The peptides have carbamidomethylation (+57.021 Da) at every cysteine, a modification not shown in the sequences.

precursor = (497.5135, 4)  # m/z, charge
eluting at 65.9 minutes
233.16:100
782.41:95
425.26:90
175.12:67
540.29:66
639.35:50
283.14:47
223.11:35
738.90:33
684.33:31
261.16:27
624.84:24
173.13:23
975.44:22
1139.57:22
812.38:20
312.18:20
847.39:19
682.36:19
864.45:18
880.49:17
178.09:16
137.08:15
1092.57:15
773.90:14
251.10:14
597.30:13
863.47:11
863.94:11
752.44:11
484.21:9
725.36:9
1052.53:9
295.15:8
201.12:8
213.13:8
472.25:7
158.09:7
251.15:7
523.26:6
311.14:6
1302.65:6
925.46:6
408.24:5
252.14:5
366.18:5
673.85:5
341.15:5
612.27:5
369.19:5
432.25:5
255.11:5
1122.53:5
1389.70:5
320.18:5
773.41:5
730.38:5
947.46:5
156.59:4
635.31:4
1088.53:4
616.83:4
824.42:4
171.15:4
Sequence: IFYSIDRPDQIVDIHR [99%]
Chemical formula: C90H139N25O26
Theoretical neutral mass: 1986.0323 Da
Precursor mass error: -3.7 ppm
Intensity explained: 78%
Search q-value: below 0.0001
From protein: Plasmid stabilization system (NITMOv2_2318, A0A0K2GCQ8)
Neutral mass: 1986.025 Da
Residues whose order the peaks leave open: I1-F2, P8-D9
Fragment ions: 175.12 y1 | 312.18 y2 | 156.59 y2²⁺ | 425.26 y3 | 213.13 y3²⁺ | 540.29 y4 | 639.35 y5 | 320.18 y5²⁺ | 752.44 y6 | 880.49 y7 | 1092.57 y9 | 624.84 y10²⁺ | 682.36 y11²⁺ | 738.90 y12²⁺ | 782.41 y13²⁺ | 863.94 y14²⁺ | 261.16 b2 | 158.09 y1-NH3 | 295.15 y2-NH3 | 408.24 y3-NH3 | 523.26 y4-NH3 | 863.47 y7-NH3 | 673.85 y11-NH3²⁺ | 730.38 y12-NH3²⁺ | 773.41 y13-H2O²⁺ | 773.90 y13-NH3²⁺ | 233.16 a2 | 173.13 SI-CO internal | 201.12 SI internal | 223.11 YS-CO internal | 251.10 YS internal | 251.15 IH internal | 283.14 FY-CO internal | 311.14 FY internal | 341.15 PDQ internal | 366.18 DIH internal | 369.19 DRP internal | 472.25 SIDR internal | 484.21 DRPD internal

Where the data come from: organism=Nitrospira moscoviensis. Recorded for this sample: run type: fraction series; strain: M-1; genome: NZ_CP011801.1; material: cells; medium: NOB mineral salts medium with nitrite; setting: membrane bioreactor, steady state; extract: soluble protein fraction, high pH reversed-phase fractionated; fraction: high pH fraction 6. Digestion of the proteins employed trypsin. Source instrument: Q Exactive.